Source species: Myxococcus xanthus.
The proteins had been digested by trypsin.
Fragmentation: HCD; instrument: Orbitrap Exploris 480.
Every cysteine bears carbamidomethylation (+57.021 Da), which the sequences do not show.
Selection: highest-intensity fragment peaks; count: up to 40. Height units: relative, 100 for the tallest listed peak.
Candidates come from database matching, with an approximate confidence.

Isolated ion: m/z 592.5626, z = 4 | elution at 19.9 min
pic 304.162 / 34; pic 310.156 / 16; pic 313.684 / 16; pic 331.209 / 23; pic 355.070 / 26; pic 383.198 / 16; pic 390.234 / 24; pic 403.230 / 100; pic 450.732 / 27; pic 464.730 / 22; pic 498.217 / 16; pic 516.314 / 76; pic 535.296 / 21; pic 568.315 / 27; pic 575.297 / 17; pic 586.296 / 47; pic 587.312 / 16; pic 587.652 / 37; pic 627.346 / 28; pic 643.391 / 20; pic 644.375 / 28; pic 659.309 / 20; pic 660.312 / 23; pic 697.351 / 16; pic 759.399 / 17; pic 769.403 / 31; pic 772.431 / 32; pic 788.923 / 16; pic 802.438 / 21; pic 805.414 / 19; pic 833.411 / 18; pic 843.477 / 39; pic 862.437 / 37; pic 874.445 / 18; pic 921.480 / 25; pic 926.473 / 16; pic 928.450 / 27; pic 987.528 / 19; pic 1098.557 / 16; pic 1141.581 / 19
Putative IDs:
- LKAHADEYVAKPVDADQLVER (99%)
Theoretical neutral mass: 2366.2230 Da
Error: -0.7 ppm
Backbone bonds with an ion: 10 of 20
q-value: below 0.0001
Observed mass: 2366.221 Da
Order taken from the database: L1-E7, V9-A10, P12-D14, E20-R21
Annotation: 304.162 -> y2+, 310.156 -> b8+++, 313.684 -> y5-H2O++, 383.198 -> b7++, 403.230 -> y3+, 464.730 -> b8++, 498.217 -> int PVDAD, 516.314 -> y4+, 575.297 -> b16+++, 627.346 -> y5-NH3+, 644.375 -> y5+, 759.399 -> y6+, 769.403 -> b14++, 862.437 -> b16++, 926.473 -> b17++, 928.450 -> b8+, 1098.557 -> b10+, 1141.581 -> y10+